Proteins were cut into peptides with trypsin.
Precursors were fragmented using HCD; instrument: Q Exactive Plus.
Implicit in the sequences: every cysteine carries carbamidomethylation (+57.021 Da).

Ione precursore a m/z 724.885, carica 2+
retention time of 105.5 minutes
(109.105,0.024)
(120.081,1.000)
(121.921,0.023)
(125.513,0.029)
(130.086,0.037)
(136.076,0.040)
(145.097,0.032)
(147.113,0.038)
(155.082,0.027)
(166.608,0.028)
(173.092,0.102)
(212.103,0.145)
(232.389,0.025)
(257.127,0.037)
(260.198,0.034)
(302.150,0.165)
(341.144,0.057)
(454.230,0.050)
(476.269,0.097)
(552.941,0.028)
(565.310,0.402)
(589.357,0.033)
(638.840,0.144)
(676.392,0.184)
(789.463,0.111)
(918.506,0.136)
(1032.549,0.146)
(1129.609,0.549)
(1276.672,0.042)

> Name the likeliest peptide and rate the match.
ATFPNELSLSELK
Assignment confidence: near certain

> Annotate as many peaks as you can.
y(1) = 147.113, y(2) = 260.198, y(4) = 476.269, y(5) = 589.357, y(6) = 676.392, y(7) = 789.463, y(8) = 918.506, y(9) = 1032.549, y(10) = 1129.609, y(10)++ = 565.310, y(11) = 1276.672, y(11)++ = 638.840, b(2) = 173.092, y(1)-NH3 = 130.086, b(2)-H2O = 155.082, b(3)-H2O = 302.150, a(2) = 145.097, int(PN) = 212.103, int(PNE) = 341.144, int(PNEL) = 454.230, imm F = 120.081